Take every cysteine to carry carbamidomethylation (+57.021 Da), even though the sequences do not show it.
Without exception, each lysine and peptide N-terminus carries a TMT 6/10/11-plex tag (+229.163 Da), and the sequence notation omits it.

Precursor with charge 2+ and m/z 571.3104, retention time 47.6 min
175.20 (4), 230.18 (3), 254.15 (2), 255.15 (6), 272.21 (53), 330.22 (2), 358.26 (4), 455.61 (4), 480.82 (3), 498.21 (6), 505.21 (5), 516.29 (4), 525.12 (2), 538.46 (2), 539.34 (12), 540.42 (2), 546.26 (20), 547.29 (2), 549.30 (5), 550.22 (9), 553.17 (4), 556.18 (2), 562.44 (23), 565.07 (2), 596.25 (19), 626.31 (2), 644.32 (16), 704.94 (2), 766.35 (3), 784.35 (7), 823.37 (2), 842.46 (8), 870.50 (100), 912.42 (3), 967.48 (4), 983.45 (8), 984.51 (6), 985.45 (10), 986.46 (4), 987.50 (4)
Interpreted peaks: 175.20: y1 | 254.15: y2-H2O | 255.15: y2-NH3 | 272.21: y2 | 330.22: a1 | 358.26: b1 | 516.29: b3 | 562.44: p-H2O++ | 644.32: b4 | 766.35: y7-H2O | 784.35: y7 | 842.46: a6 | 870.50: b6 | 967.48: b7
Suggested sequence: QGTQPEPR (prob. 98%)
Mods: only the fixed ones; Taxon: Rattus norvegicus; Order not shown by the fragments: G2-T3, P5-E6

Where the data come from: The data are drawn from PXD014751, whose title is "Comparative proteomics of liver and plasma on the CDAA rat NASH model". Material from Rattus norvegicus was analysed. Digestion enzyme: trypsin. The instrument in this experiment was Orbitrap Fusion Lumos; ions were fragmented by CID. Fragment masses are of low resolution, good to about 0.5 m/z.